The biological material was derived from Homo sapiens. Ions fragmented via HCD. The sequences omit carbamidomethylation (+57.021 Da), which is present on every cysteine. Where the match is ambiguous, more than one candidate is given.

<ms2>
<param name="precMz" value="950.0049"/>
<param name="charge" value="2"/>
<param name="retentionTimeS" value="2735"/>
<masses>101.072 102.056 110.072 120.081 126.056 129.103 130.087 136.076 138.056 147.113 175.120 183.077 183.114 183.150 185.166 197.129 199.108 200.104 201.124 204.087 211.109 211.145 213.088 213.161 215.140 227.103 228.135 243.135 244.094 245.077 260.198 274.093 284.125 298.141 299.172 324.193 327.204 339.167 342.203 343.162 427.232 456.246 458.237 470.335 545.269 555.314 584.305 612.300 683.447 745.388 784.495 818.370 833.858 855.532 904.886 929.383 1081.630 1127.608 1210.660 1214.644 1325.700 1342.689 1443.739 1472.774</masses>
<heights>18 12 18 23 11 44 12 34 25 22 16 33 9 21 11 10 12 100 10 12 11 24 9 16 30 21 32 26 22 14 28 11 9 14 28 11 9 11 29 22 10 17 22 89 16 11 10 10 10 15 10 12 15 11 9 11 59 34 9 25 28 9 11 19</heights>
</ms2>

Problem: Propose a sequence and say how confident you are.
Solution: AQVQFDEPEATGGVPILK
Reliability: secure, 99%

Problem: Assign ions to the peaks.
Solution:
200.104 → b2
470.335 → y4
1081.630 → y11
129.103 → y1-H2O
183.077 → b2-NH3
260.198 → y2
299.172 → b3
1325.700 → y13
120.081 → imm. F
147.113 → y1
1472.774 → y14
101.072 → imm. Q
298.141 → int PEA
130.087 → y1-NH3
818.370 → b7
102.056 → imm. E
855.532 → y9
784.495 → y8
683.447 → y7
427.232 → b4

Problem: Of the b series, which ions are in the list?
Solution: b2, b3, b4 and b7.

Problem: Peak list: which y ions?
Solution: y1, y2, y4, y7, y8, y9, y11, y13 and y14.

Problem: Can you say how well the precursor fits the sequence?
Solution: Calc. m/z 949.9965, error +8.8 ppm.